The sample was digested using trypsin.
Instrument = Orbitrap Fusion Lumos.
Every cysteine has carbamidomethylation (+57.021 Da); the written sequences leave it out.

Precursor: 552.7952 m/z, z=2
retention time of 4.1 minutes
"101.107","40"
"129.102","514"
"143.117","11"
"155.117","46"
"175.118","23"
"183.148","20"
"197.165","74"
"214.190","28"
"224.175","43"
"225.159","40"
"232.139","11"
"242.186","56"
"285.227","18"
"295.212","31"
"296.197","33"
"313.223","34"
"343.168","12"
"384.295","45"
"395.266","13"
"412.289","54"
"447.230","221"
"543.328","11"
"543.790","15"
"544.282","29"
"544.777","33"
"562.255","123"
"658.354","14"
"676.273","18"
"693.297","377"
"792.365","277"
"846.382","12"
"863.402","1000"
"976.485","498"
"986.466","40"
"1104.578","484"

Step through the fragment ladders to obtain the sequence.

The precursor appears at m/z 552.7952 with charge 2+; its neutral mass is 1103.576 Da.

The y ions, taken from the C-terminus, build up from water plus a proton (19.018):
y1 175.118: +156.100 = R
y2 232.139: +57.021 = G
y4 447.230: +215.091 = a mass that would fit N + T, or Q + S
y5 562.255: +115.025 = D
y6 693.297: +131.042 = M
y7 792.365: +99.068 = V
y8 863.402: +71.037 = A
y9 976.485: +113.083 = L/I
Last y ion to MH+: 128.10 = K

For the b series, read from the N-terminus and start from a proton (1.007):
b2 242.186: +241.179 = a mass that would fit K + L/I
b3 313.223: +71.037 = A
b4 412.289: +99.066 = V
b5 543.328: +131.039 = M
b6 658.354: +115.026 = D

Reading, N- to C-terminus: KLAVMD<gap 215.091>GR (unresolved stretches are given as masses). I and L are not distinguished.

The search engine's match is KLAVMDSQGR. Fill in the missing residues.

SQ weighs 215.091, for the gap of 215.091.
The whole peptide comes to 1103.576 Da, against 1103.576 measured.

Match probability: 99%
Fragment assignments:
mz,ion
101.107,a1
175.118,y1
214.190,a2
224.175,b2-H2O
225.159,b2-NH3
232.139,y2
242.186,b2
285.227,a3
295.212,b3-H2O
296.197,b3-NH3
313.223,b3
343.168,y3-NH3
384.295,a4
395.266,b4-NH3
412.289,b4
447.230,y4
543.328,b5
543.790,prec-H2O++
544.282,prec-NH3++
562.255,y5
658.354,b6
676.273,y6-NH3
693.297,y6
792.365,y7
846.382,y8-NH3
863.402,y8
976.485,y9
1104.578,prec